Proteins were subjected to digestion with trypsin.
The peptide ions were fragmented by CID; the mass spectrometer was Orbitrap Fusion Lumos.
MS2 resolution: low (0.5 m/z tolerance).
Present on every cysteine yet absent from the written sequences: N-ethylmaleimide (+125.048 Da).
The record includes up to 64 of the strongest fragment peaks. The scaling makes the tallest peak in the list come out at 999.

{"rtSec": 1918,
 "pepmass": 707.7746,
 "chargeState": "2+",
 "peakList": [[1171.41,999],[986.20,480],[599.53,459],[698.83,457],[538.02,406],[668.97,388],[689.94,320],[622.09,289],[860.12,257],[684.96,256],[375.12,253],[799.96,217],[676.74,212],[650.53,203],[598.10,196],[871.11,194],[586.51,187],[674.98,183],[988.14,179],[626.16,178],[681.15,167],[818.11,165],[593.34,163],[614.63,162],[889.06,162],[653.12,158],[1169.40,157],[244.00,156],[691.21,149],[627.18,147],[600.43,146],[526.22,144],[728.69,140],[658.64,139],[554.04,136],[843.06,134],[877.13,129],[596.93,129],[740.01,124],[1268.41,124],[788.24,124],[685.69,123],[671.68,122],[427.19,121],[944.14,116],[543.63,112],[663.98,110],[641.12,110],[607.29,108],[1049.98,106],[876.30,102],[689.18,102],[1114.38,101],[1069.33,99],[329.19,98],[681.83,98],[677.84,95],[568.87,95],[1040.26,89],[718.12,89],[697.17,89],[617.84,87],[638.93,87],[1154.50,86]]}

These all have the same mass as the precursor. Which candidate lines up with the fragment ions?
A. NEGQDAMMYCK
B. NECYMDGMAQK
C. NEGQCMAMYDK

Pick A, NEGQDAMMYCK.

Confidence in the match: almost certain
Peak identities: b2 244.00; y2 375.12; y3 538.02; b6-NH3 598.10; y10^2+ 650.53; y4 668.97; prec-H2O^2+ 698.83; y5 799.96; b8-NH3 860.12; y6 871.11; b8 877.13; y7 986.20; b9 1040.26; y8 1114.38; y9 1171.41; b10 1268.41